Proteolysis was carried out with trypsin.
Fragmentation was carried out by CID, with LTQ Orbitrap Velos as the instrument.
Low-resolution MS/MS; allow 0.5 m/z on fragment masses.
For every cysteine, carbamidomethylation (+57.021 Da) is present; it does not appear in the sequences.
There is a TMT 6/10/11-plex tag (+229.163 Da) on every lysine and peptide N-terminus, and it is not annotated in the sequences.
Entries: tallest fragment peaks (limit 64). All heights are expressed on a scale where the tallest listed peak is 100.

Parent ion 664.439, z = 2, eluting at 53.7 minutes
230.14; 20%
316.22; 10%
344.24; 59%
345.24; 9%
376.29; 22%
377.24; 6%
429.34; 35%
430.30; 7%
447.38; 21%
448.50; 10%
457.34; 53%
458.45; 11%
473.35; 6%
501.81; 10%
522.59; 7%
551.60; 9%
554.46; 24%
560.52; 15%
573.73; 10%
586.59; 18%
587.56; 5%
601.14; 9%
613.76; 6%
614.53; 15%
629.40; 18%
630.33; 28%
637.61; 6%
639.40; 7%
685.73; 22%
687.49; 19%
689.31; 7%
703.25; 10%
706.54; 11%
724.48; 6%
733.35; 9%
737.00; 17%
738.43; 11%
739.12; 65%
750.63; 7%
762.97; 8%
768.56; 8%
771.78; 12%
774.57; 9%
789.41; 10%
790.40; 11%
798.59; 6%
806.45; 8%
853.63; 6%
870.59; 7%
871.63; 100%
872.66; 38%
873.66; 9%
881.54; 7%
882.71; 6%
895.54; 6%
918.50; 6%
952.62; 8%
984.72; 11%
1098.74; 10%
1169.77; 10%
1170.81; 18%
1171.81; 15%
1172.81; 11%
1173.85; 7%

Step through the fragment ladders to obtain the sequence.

The uncharged mass of the precursor at m/z 664.439 (2+) is 1326.863 Da.

y series | from C-terminus | start H2O + H+ (19.018):
y1 376.29: +357.27 = K(+229.16)
y2 447.38: +71.09 = A
y3 560.52: +113.14 = L/I
y5 774.57: +214.05 = a gap that fits D + V, or L/I + T (order open)
y6 871.63: +97.06 = P
y7 984.72: +113.09 = L/I
From the last y ion up to MH+: 343.15 = N with the terminal +229.16

b-ion ladder, read starting at the N-terminus, from a single proton (1.007):
b1 344.24: +343.23 = N with the terminal +229.16
b2 457.34: +113.10 = L/I
b3 554.46: +97.12 = P
b5 768.56: +214.10 = a gap that fits D + V, or L/I + T (order open)
b6 881.54: +112.98 = L/I
b7 952.62: +71.08 = A
Subtracting water and the last b ion from MH+: 357.24 = K(+229.16)

Reading, N- to C-terminus: NLP[214.10]LAK (unresolved stretches are given as masses). L stands for leucine or isoleucine, which have the same mass.

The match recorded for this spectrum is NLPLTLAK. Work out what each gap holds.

- LT: calculated 214.132, observed 214.10
Whole peptide: calculated 1326.864 Da, measured 1326.863.

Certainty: near certain, 99%
Explained peaks:
316.22 a(1)
344.24 b(1)
376.29 y(1)
377.24 y(1) 13C
429.34 a(2)
447.38 y(2)
457.34 b(2)
458.45 b(2) 13C
554.46 b(3)
560.52 y(3)
639.40 a(4)
750.63 b(5)-18
768.56 b(5)
774.57 y(5)
871.63 y(6)
872.66 y(6) 13C
881.54 b(6)
952.62 b(7)
984.72 y(7)